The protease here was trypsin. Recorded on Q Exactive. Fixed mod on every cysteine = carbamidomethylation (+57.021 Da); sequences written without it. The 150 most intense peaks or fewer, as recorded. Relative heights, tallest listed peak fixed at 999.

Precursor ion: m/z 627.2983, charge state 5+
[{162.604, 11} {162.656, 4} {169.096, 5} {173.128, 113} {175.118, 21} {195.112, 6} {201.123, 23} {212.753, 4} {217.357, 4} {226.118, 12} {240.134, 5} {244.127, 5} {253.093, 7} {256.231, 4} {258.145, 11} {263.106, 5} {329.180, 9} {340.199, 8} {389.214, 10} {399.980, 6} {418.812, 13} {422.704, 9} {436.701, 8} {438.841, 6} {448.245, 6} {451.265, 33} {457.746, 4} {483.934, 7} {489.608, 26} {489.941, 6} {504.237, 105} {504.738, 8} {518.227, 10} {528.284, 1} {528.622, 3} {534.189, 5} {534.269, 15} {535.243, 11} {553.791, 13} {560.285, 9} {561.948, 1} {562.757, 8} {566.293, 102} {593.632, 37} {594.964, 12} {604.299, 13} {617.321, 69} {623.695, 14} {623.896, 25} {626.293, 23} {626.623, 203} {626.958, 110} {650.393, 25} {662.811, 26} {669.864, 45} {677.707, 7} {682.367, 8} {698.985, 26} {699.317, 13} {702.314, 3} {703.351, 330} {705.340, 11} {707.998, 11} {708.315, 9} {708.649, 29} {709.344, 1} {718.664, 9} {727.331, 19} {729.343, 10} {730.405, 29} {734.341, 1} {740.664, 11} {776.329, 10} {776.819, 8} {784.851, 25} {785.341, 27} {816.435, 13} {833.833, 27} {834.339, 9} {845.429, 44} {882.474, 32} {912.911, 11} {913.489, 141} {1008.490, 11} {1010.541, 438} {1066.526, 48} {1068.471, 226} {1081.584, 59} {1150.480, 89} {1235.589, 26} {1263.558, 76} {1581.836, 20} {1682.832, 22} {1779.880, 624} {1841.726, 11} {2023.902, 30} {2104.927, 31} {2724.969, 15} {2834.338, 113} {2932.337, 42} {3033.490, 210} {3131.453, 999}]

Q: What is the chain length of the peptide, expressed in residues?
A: Number of residues: 27.

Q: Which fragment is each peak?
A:
- 1010.54: y8+
- 703.35: y5+
- 913.49: y7+
- 173.13: a2+
- 566.29: y4+
- 1081.58: y9+
- 1066.53: b10-H3PO4+
- 669.86: y12++
- 2932.34: y25+
- 451.27: y3+
- 882.47: b8+
- 2104.93: b19-H2O+
- 833.83: b14++
- 489.61: y13+++
- 662.81: b12-H3PO4++
- 784.85: b14-H3PO4++
- 623.90: p-NH3^5
- 201.12: b2+
- 175.12: y1+
- 1581.84: y14+
- 727.33: b13-H3PO4++
- 623.70: p-H2O^5
- 816.44: y6+
- 258.15: internal GSI
- 740.66: b20+++
- 329.18: internal GSIA
- 708.32: b19+++
- 560.29: internal PPIHD
- 834.34: b14++ isotope
- 340.20: b6-NH3++
- 489.94: y13+++ isotope
- 448.25: y7-H2O++
- 240.13: internal GSI-H2O

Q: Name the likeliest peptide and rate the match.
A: SLKRPNADS[+79.9663]DEEEDKGSIAPPIHDIYR [98%]

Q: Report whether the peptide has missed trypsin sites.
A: 2 (after K3 and K15).

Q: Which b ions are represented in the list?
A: b2, b8, b14, b19 and b20.